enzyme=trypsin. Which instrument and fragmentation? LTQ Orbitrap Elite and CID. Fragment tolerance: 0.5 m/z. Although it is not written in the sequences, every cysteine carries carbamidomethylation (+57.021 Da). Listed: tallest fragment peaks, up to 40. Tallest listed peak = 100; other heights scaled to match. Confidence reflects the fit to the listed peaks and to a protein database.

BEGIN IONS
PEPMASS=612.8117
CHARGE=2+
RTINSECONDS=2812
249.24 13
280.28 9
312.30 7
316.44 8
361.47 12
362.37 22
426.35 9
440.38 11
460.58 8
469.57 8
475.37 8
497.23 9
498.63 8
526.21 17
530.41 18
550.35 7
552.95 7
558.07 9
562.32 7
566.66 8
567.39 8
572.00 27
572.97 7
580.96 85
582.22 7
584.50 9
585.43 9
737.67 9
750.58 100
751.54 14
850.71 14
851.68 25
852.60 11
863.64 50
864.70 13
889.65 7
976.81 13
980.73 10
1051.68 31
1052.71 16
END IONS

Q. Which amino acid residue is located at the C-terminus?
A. Arginine (R)

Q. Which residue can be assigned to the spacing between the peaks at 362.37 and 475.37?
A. The residue mass of leucine or isoleucine (L/I) is 113.08, which matches the gap of 113.00.

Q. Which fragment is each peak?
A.
y2 +HR	312.30
y3 +Q	440.38
y5 +FY	750.58
y6 +I	863.64
y7 +L	976.81
b2 +M[+15.9949]T	249.24
b3 +L	362.37
b4 +I	475.37
y8-H2O++	530.41
y5 isotope	751.54
y6 isotope	864.70

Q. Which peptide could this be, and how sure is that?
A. M[+15.9949]TLIFYQHR
Probability correct: 99%
Other candidates: n/a

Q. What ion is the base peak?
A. The signal at m/z 750.58 is annotated y5: the last 5 residues (FYQHR), charge 1+.

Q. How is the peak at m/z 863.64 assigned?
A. The identity of the m/z 863.64 peak is y6: the last 6 residues (IFYQHR), charge 1+.

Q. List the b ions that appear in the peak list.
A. b2, b3 and b4.

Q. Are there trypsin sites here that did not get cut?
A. There are none.